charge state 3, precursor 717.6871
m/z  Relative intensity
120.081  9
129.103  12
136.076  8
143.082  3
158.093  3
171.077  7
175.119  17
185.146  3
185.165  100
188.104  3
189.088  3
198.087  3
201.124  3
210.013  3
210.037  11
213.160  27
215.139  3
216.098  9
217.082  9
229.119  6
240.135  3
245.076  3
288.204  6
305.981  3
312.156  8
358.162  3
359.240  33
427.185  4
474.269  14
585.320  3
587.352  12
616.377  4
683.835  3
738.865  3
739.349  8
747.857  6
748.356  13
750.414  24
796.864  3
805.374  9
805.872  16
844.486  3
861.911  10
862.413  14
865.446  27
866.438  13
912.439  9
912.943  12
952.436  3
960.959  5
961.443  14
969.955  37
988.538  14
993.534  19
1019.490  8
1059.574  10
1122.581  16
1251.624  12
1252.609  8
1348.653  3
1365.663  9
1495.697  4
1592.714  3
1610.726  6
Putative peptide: IVNTLDEDEEKDYLDALR
Probability: 99%
Mods: none; Molecular formula: C92H147N23O36; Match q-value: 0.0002; Protein match: FAD-dependent oxidoreductase (fprA1_2, A0A9X8WRC0); Position in protein: 179-196; Taxon: Clostridioides difficile; Neutral mass: 2150.039 Da
Peak labels: 136.076: Y immonium, 158.093: y1-NH3, 175.119: y1, 185.165: a2, 188.104: int NT-CO, 198.087: int NT-H2O, 201.124: int LD-CO, 213.160: b2, 215.139: int TL, 216.098: int NT, 217.082: int DE-CO, 229.119: int LD, 245.076: int DE, 288.204: y2, 358.162: int LDE, 359.240: y3, 474.269: y4, 587.352: y5, 683.835: y11++, 739.349: y12-H2O++, 748.356: y12++, 750.414: y6, 796.864: y13-H2O++, 805.872: y13++, 862.413: y14++, 865.446: y7, 912.943: y15++, 960.959: y16-H2O++, 961.443: y16-NH3++, 969.955: y16++, 993.534: y8, 1019.490: y17++, 1122.581: y9, 1251.624: y10, 1348.653: y11-H2O, 1495.697: y12, 1592.714: y13-H2O, 1610.726: y13

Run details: Material from Clostridioides difficile 630 was analysed. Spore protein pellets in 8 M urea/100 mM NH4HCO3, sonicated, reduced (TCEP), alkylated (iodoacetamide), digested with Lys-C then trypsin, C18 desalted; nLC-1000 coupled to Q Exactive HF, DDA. Experimental condition: strain: 630; material: spores; extract: total spore proteins, urea 8 M. Proteolytic enzyme: trypsin. Acquired on Q Exactive HF with HCD.